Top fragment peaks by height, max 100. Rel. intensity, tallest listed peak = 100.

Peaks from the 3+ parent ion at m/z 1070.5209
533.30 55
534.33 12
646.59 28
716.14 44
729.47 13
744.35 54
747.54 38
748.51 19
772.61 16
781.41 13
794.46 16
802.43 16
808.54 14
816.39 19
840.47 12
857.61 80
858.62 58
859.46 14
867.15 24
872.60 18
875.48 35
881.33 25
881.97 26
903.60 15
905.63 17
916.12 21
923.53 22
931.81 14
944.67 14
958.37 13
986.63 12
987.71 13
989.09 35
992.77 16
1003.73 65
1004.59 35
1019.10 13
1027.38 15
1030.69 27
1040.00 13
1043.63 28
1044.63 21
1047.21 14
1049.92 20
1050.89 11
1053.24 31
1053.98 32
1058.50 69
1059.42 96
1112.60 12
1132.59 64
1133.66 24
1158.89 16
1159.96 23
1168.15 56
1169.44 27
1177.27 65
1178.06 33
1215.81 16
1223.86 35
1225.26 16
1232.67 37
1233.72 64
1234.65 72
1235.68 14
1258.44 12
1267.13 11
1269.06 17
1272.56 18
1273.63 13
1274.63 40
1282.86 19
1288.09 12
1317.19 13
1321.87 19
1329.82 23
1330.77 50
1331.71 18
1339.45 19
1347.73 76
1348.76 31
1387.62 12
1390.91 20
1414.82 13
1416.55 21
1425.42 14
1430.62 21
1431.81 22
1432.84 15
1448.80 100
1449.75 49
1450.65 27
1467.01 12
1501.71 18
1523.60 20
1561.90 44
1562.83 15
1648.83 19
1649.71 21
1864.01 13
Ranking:
* ISNDKDALGENDNDFLTNTEQQTITATLK	0.99
Modified residues: none; Elemental formula: C134H217N37O54; Calculated monoisotopic mass: 3208.5372 Da; Mass error: +1.2 ppm; Residues the ladder does not order: I1-D4, K5-D6, G9-E10, N11-D12, N13-D14, T25-A26, T27-K29
Ion assignments: 533.30 [y5] | 534.33 [y5 isotope] | 646.59 [y6] | 729.47 [y7-18] | 744.35 [b7] | 747.54 [y7] | 748.51 [y7 isotope] | 772.61 [y14-18^2] | 781.41 [y14^2] | 840.47 [b8-17] | 857.61 [b8] | 872.60 [b16-18^2] | 875.48 [y8] | 986.63 [y9-17] | 989.09 [b18^2] | 1003.73 [y9] | 1004.59 [y9 isotope] | 1030.69 [b19-18^2] | 1043.63 [b10] | 1044.63 [b10 isotope] | 1132.59 [y10] | 1133.66 [y10 isotope] | 1168.15 [b21^2] | 1177.27 [y21^2] | 1233.72 [y11] | 1269.06 [y23^2] | 1272.56 [b12] | 1273.63 [b12 isotope] | 1282.86 [b23^2] | 1339.45 [b24^2] | 1347.73 [y12] | 1348.76 [y12 isotope] | 1390.91 [y25^2] | 1425.42 [b26^2] | 1431.81 [y13-17] | 1432.84 [y13-17 isotope] | 1448.80 [y13] | 1449.75 [y13 isotope] | 1501.71 [b14] | 1561.90 [y14] | 1562.83 [y14 isotope] | 1648.83 [b15] | 1649.71 [b15 isotope]

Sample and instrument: The study's record names Bathymodiolus thermophilus and Bathymodiolus azoricus. Recorded for this sample: material: gill tissue. Cleavage enzyme: trypsin. Fragment m/z values are accurate only to about 0.5.